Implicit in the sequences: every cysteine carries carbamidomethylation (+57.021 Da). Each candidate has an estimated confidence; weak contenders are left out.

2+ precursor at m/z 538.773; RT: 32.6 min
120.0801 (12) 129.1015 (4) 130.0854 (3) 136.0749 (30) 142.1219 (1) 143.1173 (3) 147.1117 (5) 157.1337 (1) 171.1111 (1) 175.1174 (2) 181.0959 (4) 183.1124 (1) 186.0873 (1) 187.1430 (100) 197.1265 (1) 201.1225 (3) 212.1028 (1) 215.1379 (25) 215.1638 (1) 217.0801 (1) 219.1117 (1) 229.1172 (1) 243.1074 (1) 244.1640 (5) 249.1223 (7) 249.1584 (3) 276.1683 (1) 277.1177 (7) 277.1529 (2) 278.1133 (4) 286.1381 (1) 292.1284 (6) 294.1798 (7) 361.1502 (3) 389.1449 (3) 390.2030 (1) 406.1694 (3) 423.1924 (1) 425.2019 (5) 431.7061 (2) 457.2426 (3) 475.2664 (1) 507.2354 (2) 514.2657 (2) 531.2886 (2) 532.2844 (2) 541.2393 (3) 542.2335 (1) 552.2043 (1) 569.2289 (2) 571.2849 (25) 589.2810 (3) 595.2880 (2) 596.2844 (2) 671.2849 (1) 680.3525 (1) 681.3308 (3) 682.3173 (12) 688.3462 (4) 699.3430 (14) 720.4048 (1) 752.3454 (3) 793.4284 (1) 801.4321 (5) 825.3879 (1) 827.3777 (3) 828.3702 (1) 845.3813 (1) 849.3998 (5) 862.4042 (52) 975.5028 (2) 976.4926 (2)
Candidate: TLYQGGYFK (confidence 99%)
PTMs: none | Share of listed intensity explained: 75% | Neutral mass: 1075.531 Da | Order taken from the database: T1-L2
Fragment matches: imm. F at 120.0801, y1-H2O at 129.1015, y1-NH3 at 130.0854, imm. Y at 136.0749, y1 at 147.1117, int QG at 186.0873, a2 at 187.1430, b2-H2O at 197.1265, b2 at 215.1379, int QGG at 243.1074, y4-NH3 2+ at 249.1223, y2-H2O at 276.1683, y2-NH3 at 277.1529, int GGY at 278.1133, int YQ at 292.1284, y2 at 294.1798, int YQGG at 406.1694, y7-NH3 2+ at 423.1924, y7 2+ at 431.7061, y3 at 457.2426, y4 at 514.2657, y5 at 571.2849, y6-NH3 at 682.3173, y6 at 699.3430, y7-NH3 at 845.3813, y7 at 862.4042

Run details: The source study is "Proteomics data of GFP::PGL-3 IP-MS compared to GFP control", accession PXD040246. The analysed material came from Caenorhabditis elegans. Sample details: material: embryos; treatment: heat stress (26 °C); extract: GFP-Trap immunoprecipitation. Protease used: trypsin. Instrument used: Orbitrap Exploris 480. Fragmentation used: HCD.